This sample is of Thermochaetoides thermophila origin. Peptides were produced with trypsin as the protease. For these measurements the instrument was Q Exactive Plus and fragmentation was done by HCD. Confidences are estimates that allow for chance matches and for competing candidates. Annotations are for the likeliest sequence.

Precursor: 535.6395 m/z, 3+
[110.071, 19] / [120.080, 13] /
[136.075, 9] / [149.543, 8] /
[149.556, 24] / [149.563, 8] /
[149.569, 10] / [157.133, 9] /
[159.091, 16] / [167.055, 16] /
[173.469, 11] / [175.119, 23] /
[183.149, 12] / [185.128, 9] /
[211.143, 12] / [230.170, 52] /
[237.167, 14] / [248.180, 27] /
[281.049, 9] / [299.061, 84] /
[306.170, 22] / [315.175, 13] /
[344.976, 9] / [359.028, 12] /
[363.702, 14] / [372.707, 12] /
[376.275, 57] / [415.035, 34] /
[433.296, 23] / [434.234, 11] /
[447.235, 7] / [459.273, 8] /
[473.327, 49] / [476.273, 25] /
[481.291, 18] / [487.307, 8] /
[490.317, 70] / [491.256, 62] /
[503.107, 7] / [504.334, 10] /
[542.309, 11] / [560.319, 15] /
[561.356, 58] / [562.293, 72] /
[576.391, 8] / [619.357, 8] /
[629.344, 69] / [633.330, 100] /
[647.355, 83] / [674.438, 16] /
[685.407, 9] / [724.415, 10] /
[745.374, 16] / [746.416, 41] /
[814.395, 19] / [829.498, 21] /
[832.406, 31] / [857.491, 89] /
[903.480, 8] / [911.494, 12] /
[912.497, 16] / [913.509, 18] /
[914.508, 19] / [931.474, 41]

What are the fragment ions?
y3 490.317, y4 561.356, y1 376.275, intact tag 230.170, b7 931.474, b6 832.406, b2 476.273, y2 433.296, b6-H2O 814.395, b5 745.374, y5 674.438, a7 903.480

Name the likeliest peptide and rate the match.
[TMT6plex]-VM[Oxidation]PGDSVIAGGK[TMT6plex]
Confidence: almost certain, 99%
Probable second peptide in the scan: [TMT6plex]-AGTTSPLLAAGTSAR/3 at m/z 534.97, with y1 175.119, y4 434.234, b3 459.273, y5 491.256, b4 560.319, y6 562.293, y7 633.330, b5 647.355, y8 746.416, b7 857.491